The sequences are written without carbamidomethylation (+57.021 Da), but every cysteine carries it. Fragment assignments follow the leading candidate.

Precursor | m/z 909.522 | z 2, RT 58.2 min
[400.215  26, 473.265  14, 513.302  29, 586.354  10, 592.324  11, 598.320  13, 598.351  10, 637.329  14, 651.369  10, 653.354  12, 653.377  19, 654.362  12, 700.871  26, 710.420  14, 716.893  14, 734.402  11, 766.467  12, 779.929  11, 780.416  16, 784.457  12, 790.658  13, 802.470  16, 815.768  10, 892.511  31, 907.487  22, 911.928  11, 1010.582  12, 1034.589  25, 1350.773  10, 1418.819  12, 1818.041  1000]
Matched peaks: 651.369 y5 | 1034.589 y9 | 653.377 y12(2+) +TGL | 1418.819 y13 +I | 766.467 y14(2+) +I | 400.215 b4 | 513.302 b5 +I | 784.457 b8 +TGL | 779.929 b15(2+) | 734.402 y6-H2O | 653.354 b7-H2O | 1818.041 p
Leading candidate: SQAIITGLKPGTEYVIK
How sure: good, 90%
Molecular formula: C83H140N20O25; Share of listed intensity explained: 81%; Bond coverage: 6 of 16; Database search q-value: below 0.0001; Precursor neutral mass: 1817.029 Da; Residues whose order the peaks leave open: S1-A3, T6-L8, K9-T12, E13-V15, I16-K17

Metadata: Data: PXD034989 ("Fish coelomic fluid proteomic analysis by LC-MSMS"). Protein digestion was performed with trypsin. These spectra were measured on timsTOF Pro.